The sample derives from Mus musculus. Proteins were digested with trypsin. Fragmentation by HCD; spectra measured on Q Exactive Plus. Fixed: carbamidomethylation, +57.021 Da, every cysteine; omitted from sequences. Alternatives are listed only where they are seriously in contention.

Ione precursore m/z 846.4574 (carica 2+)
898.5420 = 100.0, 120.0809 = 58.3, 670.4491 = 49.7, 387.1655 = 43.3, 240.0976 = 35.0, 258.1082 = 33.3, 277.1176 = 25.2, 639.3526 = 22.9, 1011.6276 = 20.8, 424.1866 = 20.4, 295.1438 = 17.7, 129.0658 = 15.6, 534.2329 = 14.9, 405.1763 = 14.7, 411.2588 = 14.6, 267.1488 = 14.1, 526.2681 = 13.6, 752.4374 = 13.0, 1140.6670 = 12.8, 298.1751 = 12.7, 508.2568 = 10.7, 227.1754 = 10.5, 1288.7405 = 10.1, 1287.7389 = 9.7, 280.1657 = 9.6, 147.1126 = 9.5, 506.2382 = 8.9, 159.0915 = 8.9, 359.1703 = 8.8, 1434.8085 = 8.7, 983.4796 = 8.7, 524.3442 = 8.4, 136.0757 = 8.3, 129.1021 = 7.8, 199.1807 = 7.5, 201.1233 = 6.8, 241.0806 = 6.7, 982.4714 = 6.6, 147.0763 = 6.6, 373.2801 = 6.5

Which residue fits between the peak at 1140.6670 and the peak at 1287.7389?
Peak-to-peak difference 147.0719; matches phenylalanine (F), residue mass 147.0684.

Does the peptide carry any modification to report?
Nope.

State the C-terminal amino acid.
K = lysine.

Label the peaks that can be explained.
147.1126 (y(1)+), 373.2801 (y(3)+), 670.4491 (y(6)+), 898.5420 (y(8)+), 1011.6276 (y(9)+), 1140.6670 (y(10)+), 1287.7389 (y(11)+), 1434.8085 (y(12)+), 258.1082 (b(2)+), 405.1763 (b(3)+), 129.1021 (y(1)-H2O+), 240.0976 (b(2)-H2O+), 241.0806 (b(2)-NH3+), 387.1655 (b(3)-H2O+), 534.2329 (b(4)-H2O+), 199.1807 (int(II-CO)), 201.1233 (int(SI)), 227.1754 (int(II)), 267.1488 (int(FF-CO)), 277.1176 (int(FE)), 280.1657 (int(PSI-H2O)), 295.1438 (int(FF)), 298.1751 (int(PSI)), 411.2588 (int(PSII)), 424.1866 (int(FFE)), 524.3442 (int(PSIIL)), 526.2681 (int(PMPSI)), 639.3526 (int(PMPSII)), 120.0809 (imm F), 1288.7405 (y(11)+ isotope)

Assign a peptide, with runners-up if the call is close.
#1 EQFFEIPMPSIILK (0.99)

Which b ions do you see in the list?
b2 and b3.

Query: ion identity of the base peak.
Peak m/z 898.5420 -> y(8)+: the last 8 residues (PMPSIILK), charge 1+.